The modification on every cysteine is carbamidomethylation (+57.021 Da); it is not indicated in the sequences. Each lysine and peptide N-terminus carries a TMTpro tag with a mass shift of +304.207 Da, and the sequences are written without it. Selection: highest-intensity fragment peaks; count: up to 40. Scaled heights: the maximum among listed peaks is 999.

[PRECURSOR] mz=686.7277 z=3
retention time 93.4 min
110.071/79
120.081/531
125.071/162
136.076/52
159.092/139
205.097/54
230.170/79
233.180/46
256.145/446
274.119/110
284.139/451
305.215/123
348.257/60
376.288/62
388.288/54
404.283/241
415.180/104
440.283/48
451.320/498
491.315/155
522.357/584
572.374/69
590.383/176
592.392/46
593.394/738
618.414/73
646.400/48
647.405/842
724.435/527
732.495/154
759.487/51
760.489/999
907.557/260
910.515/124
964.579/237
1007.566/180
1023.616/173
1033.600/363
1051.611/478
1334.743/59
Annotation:
y1 +K: 451.320
y2 +A: 522.357
y3 +A: 593.394
y4 +M: 724.435
y5 +W: 910.515
y6 +P: 1007.566
b1 +V: 404.283
b2 +S: 491.315
b3 +V: 590.383
b4 +G: 647.405
b5 +I: 760.489
b6 +F: 907.557
b7 +G: 964.579
b8 +S: 1051.611
b10 +PW: 1334.743
b3-18: 572.374
b8-18: 1033.600
a1: 376.288
a5: 732.495
a8: 1023.616
FG internal: 205.097
PW-28 internal: 256.145
PW internal: 284.139
PWM internal: 415.180
imm. F: 120.081
imm. W: 159.092
whole tag: 305.215
Proposed peptide: VSVGIFGSPWMAAK
Posterior probability: 99%
Modifications: only the fixed ones
Matched intensity: 91%
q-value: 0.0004
Organism: Rattus norvegicus

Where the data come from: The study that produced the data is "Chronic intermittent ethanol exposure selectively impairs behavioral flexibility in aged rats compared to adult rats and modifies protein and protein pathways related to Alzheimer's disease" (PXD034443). The sample was obtained from Rattus norvegicus. Sample details: material: hippocampus; time: aged (70 weeks old at start); tmt mix: ethanol gavage and water gavage rats; fraction: 2. Enzymatic digestion was performed using trypsin. Instrument = Q Exactive HF.